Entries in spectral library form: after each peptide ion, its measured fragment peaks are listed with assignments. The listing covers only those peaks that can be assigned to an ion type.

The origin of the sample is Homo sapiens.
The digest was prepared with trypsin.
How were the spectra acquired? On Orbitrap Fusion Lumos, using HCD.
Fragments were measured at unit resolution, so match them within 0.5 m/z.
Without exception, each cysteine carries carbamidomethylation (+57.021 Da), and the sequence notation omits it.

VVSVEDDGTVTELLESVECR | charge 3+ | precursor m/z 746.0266
<peaks>
171.20 = 62 = a2
175.16 = 42 = y1
199.11 = 76 = b2
286.16 = 28 = b3
335.19 = 32 = y2
464.16 = 37 = y3
563.26 = 34 = y4
607.44 = 43 = b12-H2O 2+
650.28 = 93 = y5
651.24 = 50 = y5 M+1
718.32 = 74 = y12 2+
761.36 = 25 = y6-H2O
779.33 = 100 = y6
780.29 = 57 = y6 M+1
884.43 = 40 = b9-H2O
885.44 = 28 = b9-H2O M+1
892.38 = 77 = y7
902.34 = 26 = b9
1005.49 = 37 = y8
1006.40 = 27 = y8 M+1
1235.53 = 24 = y10
</peaks>
Estimated confidence: 0.99